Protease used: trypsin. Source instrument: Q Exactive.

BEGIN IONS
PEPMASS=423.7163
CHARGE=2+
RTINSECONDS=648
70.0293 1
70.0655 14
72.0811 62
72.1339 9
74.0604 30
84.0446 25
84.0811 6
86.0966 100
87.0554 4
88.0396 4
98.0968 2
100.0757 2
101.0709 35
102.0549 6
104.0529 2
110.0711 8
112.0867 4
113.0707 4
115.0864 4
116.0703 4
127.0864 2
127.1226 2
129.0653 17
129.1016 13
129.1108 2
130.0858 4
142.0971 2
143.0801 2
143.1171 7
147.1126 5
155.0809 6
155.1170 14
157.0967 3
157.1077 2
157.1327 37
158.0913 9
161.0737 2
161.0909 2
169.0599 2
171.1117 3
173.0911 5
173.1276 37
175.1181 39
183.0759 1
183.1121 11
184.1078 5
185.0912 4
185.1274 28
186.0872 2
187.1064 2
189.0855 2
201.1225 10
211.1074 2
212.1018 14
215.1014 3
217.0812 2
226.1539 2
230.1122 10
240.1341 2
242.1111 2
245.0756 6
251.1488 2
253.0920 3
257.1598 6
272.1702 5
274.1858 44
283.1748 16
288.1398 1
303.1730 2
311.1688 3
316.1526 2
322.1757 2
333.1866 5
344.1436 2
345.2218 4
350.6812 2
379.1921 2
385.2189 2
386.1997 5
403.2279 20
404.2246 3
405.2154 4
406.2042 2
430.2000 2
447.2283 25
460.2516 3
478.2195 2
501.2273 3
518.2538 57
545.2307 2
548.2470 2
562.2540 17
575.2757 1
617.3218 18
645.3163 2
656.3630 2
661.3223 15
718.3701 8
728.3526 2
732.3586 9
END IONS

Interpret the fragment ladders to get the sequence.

The neutral mass calculated from the precursor m/z 423.7163 and charge 2+ is 845.418 Da.

y ions, from the C-terminus, starting at water plus a proton (19.018):
y1 175.1181: +156.1003 = R
y2 274.1858: +99.0677 = V
y3 403.2279: +129.0421 = E
y4 518.2538: +115.0259 = D
y5 617.3218: +99.0680 = V
y6 718.3701: +101.0483 = T
Last y ion to MH+: 128.06 = a gap that may be Q, or A + G (this step gives no order)

From a start of one proton (1.007), the b ions read from the N-terminal end:
b? 129.0653: +128.0580 = a gap that may be Q, or A + G (this step gives no order)
b? 230.1122: +101.0469 = T

Together the steps give [128.0580]TVDEVR, with each open stretch written as its mass.

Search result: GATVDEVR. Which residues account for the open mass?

GA accounts for the 128.0580 gap (calc. 128.059).
Whole peptide: calculated 845.424 Da, measured 845.418.

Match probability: 99%
Peak identities:
72.0811,immonium V
74.0604,immonium T
84.0446,immonium E-H2O
88.0396,immonium D
101.0709,a2
102.0549,immonium E
112.0867,immonium R-NH3
129.0653,b2
157.1077,y1-H2O
158.0913,y1-NH3
175.1181,y1
212.1018,b3-H2O
230.1122,b3
257.1598,y2-NH3
274.1858,y2
311.1688,b4-H2O
344.1436,internal VDE
350.6812,y6-H2O++
385.2189,y3-H2O
386.1997,y3-NH3
403.2279,y3
501.2273,y4-NH3
518.2538,y4
617.3218,y5
718.3701,y6
Likely also present: LAVDNGTR (2+), giving b2 185.1274, y3 333.1866, y4 447.2283, y5 562.2540, y6 661.3223, y7 732.3586